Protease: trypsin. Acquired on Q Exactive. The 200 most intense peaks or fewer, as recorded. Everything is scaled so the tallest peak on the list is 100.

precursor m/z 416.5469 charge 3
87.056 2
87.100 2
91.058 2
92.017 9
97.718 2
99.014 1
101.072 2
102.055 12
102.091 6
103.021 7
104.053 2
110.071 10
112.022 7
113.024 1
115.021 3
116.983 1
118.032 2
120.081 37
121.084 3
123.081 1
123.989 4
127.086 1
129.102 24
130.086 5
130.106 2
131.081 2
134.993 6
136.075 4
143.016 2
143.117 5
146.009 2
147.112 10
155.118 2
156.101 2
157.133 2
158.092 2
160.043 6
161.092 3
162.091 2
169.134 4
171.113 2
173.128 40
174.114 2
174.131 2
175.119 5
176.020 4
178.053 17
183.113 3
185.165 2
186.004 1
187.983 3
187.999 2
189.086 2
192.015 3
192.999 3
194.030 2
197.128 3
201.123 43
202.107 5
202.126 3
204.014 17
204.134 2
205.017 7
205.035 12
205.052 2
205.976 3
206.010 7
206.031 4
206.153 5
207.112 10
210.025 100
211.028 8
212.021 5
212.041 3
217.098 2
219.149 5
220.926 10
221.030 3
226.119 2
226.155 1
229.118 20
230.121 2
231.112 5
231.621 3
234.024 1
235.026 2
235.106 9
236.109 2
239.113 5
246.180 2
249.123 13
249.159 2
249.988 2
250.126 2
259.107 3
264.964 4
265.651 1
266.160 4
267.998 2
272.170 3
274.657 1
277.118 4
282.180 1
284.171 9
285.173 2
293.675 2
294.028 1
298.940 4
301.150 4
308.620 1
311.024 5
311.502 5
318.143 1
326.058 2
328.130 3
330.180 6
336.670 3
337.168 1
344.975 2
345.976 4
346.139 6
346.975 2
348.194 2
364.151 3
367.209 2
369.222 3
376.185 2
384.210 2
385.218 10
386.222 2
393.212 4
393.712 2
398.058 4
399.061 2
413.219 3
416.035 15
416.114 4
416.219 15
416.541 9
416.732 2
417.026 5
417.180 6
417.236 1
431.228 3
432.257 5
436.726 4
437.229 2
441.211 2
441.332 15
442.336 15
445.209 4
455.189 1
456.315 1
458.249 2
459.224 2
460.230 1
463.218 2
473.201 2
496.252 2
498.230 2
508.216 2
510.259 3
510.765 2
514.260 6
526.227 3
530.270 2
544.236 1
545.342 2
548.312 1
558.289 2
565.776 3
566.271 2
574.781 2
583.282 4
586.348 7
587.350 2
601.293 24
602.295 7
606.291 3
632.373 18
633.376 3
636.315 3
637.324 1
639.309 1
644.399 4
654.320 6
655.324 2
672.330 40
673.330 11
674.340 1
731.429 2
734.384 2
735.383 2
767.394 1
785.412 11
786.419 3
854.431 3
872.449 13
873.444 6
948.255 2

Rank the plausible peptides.
VEFSIASETHK
ID confidence: almost certain, 99%

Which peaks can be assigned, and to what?
147.112 y1, 284.171 y2, 385.218 y3, 514.260 y4, 601.293 y5, 301.150 y5²⁺, 672.330 y6, 336.670 y6²⁺, 785.412 y7, 393.212 y7²⁺, 872.449 y8, 436.726 y8²⁺, 510.259 y9²⁺, 574.781 y10²⁺, 229.118 b2, 376.185 b3, 463.218 b4, 129.102 y1-H2O, 130.086 y1-NH3, 266.160 y2-H2O, 367.209 y3-H2O, 496.252 y4-H2O, 249.123 y4-NH3²⁺, 583.282 y5-H2O, 654.320 y6-H2O, 854.431 y8-H2O, 565.776 y10-H2O²⁺, 566.271 y10-NH3²⁺, 445.209 b4-H2O, 558.289 b5-H2O, 201.123 a2, 348.194 a3, 346.139 EFS-H2O internal, 364.151 EFS internal, 455.189 SETH internal, 102.055 Imm-E, 110.071 Imm-H, 120.081 Imm-F, 121.084 Imm-F isotope, 130.106 y1-H2O isotope, 202.126 a2 isotope, 230.121 b2 isotope, 285.173 y2 isotope, 386.222 y3 isotope, 393.712 y7²⁺ isotope, 437.229 y8²⁺ isotope, 510.765 y9²⁺ isotope, 602.295 y5 isotope, 655.324 y6-H2O isotope, 673.330 y6 isotope, 786.419 y7 isotope